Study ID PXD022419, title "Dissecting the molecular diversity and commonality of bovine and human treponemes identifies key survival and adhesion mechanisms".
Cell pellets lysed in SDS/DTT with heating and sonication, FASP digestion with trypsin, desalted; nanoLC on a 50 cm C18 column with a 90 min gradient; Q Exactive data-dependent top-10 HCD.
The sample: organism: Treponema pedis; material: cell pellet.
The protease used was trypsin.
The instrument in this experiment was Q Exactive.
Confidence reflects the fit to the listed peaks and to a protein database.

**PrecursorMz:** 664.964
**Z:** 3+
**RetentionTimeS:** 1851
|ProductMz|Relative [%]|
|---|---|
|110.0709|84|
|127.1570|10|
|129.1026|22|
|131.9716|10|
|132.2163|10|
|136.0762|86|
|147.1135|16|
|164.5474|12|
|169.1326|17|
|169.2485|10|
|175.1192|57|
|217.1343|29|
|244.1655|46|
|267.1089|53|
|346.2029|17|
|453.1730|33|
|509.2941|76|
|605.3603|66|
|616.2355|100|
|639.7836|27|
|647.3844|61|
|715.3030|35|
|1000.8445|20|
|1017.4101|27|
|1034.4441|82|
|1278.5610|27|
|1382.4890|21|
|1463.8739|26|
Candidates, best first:
1) HEGEYVPFGNDNDKTDR 0.90
PTMs: none; Chemical formula: C84H121N25O32; Monoisotopic mass: 1991.8609 Da; Order not fixed by the main ion series: H1-E2, G3-E4, P7-F8, G9-D16
Fragment assignments: {"110.07": "immonium H", "136.08": "immonium Y", "175.12": "y1", "267.11": "b2", "453.17": "b4", "616.24": "b5", "639.78": "y11++", "715.30": "b6", "1017.41": "y9-NH3", "1034.44": "y9", "1278.56": "y11"}